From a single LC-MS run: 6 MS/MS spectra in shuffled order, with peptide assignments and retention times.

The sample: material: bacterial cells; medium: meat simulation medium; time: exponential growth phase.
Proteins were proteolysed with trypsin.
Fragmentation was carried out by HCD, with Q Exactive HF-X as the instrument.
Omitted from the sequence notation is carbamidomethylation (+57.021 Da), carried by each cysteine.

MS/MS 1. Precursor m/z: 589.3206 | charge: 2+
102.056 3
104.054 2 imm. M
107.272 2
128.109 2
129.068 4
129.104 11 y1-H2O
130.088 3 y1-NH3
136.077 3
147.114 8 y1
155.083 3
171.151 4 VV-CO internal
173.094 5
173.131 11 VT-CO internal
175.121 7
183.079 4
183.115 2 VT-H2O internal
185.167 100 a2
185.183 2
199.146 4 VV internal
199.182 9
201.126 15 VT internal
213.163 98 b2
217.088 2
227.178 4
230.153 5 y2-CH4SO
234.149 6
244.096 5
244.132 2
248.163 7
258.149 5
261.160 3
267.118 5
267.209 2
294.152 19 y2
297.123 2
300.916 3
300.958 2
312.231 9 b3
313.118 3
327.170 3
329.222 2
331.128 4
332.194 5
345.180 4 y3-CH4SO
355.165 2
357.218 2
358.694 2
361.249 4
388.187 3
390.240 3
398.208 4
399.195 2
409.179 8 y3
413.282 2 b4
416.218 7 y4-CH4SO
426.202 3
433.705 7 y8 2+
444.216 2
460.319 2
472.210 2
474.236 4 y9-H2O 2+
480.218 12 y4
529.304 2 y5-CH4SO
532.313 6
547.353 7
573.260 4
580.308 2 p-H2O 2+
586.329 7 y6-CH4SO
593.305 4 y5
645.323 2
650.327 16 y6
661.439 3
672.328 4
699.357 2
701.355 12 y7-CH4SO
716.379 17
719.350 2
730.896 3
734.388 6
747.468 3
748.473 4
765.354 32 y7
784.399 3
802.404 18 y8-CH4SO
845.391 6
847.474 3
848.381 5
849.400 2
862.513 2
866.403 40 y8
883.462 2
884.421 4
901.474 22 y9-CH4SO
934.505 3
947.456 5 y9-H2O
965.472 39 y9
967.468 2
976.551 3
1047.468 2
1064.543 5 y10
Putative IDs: {"IVVTN[Deamidated]GIADM[Oxidation]K": "99%"}
Retention time: 37.6 min

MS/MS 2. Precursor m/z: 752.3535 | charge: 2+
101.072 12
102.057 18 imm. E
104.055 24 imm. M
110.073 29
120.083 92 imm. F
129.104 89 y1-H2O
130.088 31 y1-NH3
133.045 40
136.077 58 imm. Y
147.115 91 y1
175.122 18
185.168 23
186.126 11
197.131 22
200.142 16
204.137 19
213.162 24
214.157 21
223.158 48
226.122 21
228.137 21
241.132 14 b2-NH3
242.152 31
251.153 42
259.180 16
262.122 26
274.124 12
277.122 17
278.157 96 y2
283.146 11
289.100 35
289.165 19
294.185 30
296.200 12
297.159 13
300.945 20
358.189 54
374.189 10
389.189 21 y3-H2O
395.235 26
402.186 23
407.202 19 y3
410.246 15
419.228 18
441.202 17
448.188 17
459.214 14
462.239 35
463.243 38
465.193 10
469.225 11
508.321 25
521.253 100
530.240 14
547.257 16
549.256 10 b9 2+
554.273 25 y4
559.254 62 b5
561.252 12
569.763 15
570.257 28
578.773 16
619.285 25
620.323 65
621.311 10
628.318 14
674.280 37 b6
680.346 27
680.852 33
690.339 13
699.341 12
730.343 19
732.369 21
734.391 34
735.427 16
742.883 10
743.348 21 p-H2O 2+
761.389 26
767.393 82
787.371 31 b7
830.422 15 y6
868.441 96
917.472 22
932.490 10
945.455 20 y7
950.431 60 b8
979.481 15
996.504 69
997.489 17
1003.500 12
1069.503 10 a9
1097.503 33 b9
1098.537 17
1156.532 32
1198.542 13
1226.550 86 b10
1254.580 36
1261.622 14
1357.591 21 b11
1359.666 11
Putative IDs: {"TREGN[Deamidated]DLYFEMK": "98%"}
Retention time: 43.8 min

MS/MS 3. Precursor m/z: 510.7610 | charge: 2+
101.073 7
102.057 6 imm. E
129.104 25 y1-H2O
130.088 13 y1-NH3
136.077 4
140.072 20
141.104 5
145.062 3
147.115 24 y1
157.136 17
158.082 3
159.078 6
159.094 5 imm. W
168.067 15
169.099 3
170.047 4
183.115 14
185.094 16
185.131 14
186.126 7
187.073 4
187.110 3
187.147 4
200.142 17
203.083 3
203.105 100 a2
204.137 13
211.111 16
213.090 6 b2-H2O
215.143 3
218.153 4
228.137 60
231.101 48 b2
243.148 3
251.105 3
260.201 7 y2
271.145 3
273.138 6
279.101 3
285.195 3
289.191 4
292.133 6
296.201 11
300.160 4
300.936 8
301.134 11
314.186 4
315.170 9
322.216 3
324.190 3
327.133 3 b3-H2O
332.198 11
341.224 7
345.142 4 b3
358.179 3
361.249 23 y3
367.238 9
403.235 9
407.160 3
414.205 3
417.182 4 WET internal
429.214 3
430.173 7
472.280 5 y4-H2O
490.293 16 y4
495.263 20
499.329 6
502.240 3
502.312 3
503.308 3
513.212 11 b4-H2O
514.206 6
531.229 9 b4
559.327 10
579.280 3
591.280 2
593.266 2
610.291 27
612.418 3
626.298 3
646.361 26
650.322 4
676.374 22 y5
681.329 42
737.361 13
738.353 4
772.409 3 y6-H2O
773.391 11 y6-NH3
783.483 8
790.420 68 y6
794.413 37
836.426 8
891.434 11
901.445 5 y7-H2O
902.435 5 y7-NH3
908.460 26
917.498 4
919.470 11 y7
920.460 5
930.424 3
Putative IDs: {"TENWETIK": "99%"}
Retention time: 38.5 min

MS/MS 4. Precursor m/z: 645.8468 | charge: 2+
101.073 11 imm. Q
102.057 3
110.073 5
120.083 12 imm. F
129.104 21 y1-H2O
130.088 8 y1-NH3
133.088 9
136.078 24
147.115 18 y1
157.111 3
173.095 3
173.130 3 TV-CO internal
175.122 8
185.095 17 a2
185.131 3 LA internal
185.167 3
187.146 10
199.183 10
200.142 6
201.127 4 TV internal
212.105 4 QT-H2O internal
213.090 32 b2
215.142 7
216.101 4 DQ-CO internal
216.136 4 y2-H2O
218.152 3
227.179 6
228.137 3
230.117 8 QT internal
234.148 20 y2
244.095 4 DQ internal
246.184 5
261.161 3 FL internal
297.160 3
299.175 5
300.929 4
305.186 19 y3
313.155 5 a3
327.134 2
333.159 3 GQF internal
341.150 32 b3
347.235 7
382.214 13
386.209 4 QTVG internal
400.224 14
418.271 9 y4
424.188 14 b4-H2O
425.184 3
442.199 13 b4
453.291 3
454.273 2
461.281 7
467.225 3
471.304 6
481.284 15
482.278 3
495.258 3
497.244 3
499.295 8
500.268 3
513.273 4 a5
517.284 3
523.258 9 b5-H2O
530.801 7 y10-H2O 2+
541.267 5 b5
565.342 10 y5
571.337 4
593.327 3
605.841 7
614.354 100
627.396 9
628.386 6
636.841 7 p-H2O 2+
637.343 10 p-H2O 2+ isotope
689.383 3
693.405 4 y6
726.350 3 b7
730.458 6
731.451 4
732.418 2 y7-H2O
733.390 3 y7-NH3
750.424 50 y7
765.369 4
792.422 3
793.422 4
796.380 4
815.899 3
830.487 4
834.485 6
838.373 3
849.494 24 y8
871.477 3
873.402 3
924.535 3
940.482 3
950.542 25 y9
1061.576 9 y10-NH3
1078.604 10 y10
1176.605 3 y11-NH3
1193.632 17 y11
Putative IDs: {"PDQTVGQFLASK": "99%"}
Retention time: 45.2 min

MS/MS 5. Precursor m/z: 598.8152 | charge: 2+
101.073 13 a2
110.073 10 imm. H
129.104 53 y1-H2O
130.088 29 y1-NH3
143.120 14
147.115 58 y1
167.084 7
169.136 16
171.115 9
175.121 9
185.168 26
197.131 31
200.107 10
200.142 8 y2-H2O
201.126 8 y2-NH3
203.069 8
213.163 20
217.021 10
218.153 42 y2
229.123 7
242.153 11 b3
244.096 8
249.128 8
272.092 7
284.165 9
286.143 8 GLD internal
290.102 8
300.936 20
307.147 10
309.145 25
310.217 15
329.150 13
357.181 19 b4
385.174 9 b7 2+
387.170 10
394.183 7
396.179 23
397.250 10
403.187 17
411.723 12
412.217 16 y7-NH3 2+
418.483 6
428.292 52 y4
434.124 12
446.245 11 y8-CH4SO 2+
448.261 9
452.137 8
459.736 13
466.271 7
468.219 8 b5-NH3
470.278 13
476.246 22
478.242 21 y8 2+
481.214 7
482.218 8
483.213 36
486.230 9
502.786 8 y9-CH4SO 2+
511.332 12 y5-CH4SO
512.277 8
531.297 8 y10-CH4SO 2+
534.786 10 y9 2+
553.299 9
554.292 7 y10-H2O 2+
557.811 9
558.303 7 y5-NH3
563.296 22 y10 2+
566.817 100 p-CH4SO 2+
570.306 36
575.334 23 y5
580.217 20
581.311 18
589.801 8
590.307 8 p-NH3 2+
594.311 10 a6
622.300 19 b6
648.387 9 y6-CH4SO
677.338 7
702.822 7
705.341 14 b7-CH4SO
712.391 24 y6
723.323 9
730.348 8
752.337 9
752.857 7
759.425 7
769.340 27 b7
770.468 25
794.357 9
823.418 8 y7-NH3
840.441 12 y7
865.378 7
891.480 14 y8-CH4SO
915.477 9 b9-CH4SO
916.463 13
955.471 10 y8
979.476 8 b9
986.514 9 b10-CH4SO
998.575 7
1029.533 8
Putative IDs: {"AGLDQHM[Oxidation]PLAK": "99%"}
Retention time: 28.8 min

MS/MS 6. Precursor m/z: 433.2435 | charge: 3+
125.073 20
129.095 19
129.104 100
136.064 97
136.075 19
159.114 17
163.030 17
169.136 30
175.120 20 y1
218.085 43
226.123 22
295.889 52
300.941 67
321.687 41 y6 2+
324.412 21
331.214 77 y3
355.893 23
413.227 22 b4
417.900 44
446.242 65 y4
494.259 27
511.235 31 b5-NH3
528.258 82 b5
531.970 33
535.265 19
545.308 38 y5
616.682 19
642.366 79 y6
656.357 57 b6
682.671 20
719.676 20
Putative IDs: {"RGAQDKPVN[Deamidated]GVR": "99%"}
Retention time: 21.8 min